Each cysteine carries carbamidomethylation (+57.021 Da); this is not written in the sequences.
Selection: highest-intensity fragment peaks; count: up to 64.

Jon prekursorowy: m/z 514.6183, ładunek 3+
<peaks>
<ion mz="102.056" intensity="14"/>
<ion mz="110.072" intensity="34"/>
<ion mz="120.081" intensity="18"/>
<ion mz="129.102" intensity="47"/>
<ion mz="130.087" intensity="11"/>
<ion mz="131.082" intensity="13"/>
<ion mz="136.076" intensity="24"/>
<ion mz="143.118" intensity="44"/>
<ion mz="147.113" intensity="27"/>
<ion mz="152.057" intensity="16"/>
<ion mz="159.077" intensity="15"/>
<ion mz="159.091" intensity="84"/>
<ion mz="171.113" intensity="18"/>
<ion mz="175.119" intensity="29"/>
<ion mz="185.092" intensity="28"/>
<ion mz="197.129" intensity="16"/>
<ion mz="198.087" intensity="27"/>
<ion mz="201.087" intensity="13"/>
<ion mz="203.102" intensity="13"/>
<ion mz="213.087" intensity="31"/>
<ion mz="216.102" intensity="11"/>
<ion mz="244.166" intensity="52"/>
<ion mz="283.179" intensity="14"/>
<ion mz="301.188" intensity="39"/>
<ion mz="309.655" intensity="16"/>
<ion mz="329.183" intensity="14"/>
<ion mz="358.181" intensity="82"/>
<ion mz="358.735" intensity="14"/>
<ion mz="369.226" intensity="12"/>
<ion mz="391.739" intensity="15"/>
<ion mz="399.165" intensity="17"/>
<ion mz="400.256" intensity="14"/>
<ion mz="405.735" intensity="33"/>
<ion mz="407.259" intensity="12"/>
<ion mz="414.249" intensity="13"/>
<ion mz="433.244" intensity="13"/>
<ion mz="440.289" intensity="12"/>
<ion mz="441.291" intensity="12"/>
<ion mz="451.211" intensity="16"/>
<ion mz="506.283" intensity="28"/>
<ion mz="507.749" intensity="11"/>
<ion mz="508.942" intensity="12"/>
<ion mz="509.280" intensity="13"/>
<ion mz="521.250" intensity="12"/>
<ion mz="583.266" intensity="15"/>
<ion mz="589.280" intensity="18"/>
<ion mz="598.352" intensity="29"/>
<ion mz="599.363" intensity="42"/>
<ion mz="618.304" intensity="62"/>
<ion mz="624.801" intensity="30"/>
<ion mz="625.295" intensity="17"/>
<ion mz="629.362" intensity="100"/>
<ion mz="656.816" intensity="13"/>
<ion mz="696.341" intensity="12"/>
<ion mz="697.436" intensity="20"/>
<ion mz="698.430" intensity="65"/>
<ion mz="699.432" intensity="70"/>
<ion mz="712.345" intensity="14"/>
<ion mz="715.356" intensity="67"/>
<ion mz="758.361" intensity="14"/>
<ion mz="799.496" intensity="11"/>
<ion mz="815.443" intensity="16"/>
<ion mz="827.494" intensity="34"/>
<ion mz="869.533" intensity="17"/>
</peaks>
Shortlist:
1. RFKLPGQPPASMGR, probability 90%
Formula: C68H112N22O17S
Matched intensity: 28%
Backbone bonds with an ion: 5 of 13
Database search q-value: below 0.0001
Protein match: Rab GDP dissociation inhibitor beta (Gdi2, Q61598)
Position in protein: 55-68
Organism: Mus musculus
Precursor neutral mass: 1540.833 Da
Peaks accounted for: 175.119: y1; 521.250: y5; 618.304: y6; 309.655: y6++; 715.356: y7; 358.181: y7++; 699.432: b6; 827.494: b7; 414.249: b7++; 405.735: b7-NH3++; 799.496: a7; 508.942: prec-NH3+++; 120.081: immonium F; 509.280: prec-NH3+++ isotope

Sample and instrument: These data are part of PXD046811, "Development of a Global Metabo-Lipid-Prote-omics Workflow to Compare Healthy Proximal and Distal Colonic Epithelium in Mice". Derived from Mus musculus. Conditions of this sample: genotype: wild type; health: healthy. Proteolytic enzyme: trypsin. The mass spectrometer used was Q Exactive HF-X, with HCD as the fragmentation method.